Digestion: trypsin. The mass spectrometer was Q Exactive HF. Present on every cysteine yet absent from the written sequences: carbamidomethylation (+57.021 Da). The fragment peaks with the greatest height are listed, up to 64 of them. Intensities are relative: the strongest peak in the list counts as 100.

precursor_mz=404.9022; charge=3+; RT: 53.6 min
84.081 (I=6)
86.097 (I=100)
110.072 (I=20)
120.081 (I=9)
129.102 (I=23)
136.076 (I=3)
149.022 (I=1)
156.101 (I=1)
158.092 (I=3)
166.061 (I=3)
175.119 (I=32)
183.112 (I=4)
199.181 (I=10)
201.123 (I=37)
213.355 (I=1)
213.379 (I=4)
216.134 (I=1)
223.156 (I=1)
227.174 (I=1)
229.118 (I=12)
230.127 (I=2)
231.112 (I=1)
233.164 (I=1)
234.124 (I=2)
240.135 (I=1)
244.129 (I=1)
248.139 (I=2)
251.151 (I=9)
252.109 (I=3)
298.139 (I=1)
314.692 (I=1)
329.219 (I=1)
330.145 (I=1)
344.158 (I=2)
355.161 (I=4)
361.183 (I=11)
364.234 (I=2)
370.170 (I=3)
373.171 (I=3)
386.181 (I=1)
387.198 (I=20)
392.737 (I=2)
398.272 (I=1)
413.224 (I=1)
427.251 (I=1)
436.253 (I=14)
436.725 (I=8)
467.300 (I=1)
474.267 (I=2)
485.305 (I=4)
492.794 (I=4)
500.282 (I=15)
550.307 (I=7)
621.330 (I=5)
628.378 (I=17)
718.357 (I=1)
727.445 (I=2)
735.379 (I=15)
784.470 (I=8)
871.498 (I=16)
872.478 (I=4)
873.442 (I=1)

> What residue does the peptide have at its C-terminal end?
Arginine, i.e. R.

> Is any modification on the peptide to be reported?
Negative.

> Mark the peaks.
K-NH3 immonium: 84.081
L/I immonium: 86.097
y1-NH3+: 158.092
y1+: 175.119
a2+: 201.123
b2+: 229.118
internal SGV: 244.129
y5++: 314.692
y3-NH3+: 370.170
internal DISG: 373.171
y3+: 387.198
y7++: 392.737
y8-H2O++: 427.251
y8++: 436.253
y9++: 492.794
y4+: 500.282
y10++: 550.307
y5+: 628.378
y6+: 727.445
y7+: 784.470
y8+: 871.498

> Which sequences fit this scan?
* IDISGVKLPDR: 99%
Likely also present: LLLHNFIGER [z=3] - b2+ 227.174, y3+ 361.183, y4+ 474.267, y5+ 621.330, y6+ 735.379